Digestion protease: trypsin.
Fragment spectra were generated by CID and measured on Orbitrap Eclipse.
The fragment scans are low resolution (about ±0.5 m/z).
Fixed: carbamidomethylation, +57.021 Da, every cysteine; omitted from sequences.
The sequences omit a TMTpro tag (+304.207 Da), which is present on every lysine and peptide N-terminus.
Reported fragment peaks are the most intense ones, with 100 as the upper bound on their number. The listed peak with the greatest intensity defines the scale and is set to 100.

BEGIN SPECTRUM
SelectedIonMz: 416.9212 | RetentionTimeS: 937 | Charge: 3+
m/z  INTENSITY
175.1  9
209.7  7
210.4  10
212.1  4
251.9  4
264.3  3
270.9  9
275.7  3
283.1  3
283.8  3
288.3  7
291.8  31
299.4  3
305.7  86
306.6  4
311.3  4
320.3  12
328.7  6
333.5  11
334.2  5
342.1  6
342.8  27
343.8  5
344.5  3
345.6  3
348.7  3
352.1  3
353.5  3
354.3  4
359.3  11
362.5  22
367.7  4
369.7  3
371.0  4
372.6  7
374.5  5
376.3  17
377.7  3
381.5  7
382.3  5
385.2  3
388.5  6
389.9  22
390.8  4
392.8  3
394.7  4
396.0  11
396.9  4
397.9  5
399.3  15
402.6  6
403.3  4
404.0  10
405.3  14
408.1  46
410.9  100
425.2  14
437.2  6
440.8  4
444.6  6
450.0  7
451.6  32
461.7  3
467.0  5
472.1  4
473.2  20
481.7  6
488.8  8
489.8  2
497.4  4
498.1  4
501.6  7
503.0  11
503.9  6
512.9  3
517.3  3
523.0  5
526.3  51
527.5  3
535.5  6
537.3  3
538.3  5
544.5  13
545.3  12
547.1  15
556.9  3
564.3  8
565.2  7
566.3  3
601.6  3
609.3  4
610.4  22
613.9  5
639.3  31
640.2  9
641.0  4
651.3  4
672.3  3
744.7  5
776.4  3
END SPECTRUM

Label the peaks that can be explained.
175.1 [y1 +R]; 425.2 [y3 +HL]; 526.3 [y4 +T]; 639.3 [y5 +L]; 320.3 [y5++]; 776.4 [y6 +H]; 291.8 [y7+++ +P]; 376.3 [b1 +A]; 473.2 [b2 +P]; 610.4 [b3 +H]; 305.7 [b3++]; 362.5 [b4++ +L]; 410.9 [precursor-H2O+++]; 527.5 [y4 isotope]; 640.2 [y5 isotope]

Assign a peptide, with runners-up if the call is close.
APHLTHLR
Match confidence: confident

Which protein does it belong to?
Acetyl-CoA acetyltransferase, cytosolic (Acat2, Q8CAY6), residues 125 to 132 (not unique: other genes encoding it, 1).

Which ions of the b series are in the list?
b1, b2, b3 and b4.